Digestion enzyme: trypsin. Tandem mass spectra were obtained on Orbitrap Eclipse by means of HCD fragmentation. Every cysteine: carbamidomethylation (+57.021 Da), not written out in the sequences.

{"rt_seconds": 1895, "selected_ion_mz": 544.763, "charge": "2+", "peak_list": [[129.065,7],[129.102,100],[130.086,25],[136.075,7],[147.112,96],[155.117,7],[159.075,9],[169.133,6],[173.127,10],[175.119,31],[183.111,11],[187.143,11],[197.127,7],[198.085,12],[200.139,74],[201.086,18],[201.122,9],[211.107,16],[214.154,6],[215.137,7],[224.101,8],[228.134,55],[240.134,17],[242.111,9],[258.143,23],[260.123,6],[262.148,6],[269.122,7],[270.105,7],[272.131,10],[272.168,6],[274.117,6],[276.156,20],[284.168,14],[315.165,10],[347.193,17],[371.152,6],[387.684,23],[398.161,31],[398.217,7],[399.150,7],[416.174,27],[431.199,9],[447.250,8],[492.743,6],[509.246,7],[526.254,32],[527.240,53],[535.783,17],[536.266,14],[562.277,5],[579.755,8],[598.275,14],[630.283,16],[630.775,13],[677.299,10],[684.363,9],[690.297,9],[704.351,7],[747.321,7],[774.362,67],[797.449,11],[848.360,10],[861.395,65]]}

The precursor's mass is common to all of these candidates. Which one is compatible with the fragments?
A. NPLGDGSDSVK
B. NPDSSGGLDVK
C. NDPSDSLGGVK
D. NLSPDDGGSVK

NLSPDDGGSVK (D). b and y ion matches: 1 for A, 1 for B, 1 for C and 11 for D.

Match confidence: 0.99
Peak identities:
* 129.10 = y1-H2O+
* 130.09 = y1-NH3+
* 147.11 = y1+
* 173.13 = int(LS-CO)
* 183.11 = int(LS-H2O)
* 200.14 = a2+
* 201.12 = int(LS)
* 211.11 = b2-NH3+
* 228.13 = b2+
* 315.17 = b3+
* 387.68 = y8++
* 431.20 = y9++
* 447.25 = y5+
* 527.24 = b5+
* 562.28 = y6+
* 677.30 = y7+
* 774.36 = y8+
* 861.40 = y9+